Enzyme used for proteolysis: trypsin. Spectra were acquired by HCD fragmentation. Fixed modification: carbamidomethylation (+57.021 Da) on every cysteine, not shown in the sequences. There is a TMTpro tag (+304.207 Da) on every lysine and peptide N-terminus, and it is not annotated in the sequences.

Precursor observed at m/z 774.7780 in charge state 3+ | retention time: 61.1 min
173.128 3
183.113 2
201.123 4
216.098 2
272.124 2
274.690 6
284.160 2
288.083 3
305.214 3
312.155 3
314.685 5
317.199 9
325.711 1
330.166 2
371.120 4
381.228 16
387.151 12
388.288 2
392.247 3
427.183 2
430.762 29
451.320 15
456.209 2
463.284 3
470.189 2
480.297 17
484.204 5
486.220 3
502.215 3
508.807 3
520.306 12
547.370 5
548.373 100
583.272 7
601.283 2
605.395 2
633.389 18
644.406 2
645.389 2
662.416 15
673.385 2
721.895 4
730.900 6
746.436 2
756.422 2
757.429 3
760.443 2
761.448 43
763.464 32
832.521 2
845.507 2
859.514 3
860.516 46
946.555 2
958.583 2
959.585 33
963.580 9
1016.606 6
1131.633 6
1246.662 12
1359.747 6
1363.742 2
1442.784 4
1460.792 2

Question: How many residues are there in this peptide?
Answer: 17 amino acid residues.

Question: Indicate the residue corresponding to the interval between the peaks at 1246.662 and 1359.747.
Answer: The gap amounts to 113.085; the matching residue is leucine or isoleucine (L/I) at residue mass 113.084.

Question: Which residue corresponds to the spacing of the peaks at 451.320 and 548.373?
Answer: For a gap of 97.053, the match is proline (P), with residue mass 97.053.

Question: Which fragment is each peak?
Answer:
  451.320 y1
  548.373 y2
  274.690 y2^2
  662.416 y3
  763.464 y4
  963.580 y6
  1363.742 y10
  392.247 b1
  463.284 b2
  520.306 b3
  633.389 b4
  761.448 b5
  860.516 b6
  959.585 b7
  1016.606 b8
  1131.633 b9
  1246.662 b10
  1359.747 b11
  1460.792 b12
  644.406 y3-18
  645.389 y3-17
  746.436 y4-17
  845.507 y5-17
  946.555 y6-17
  1442.784 b12-18
  605.395 a4
  832.521 a6
  173.128 int TV-28
  183.113 int TV-18
  201.123 int TV
  216.098 int TN
  272.124 int VGD
  288.083 int GDD
  312.155 int DLT-18
  330.166 int DLT
  387.151 int VGDD
  305.214 tag ion

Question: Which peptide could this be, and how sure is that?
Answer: SAGIQVVGDDLTVTNPK (confident)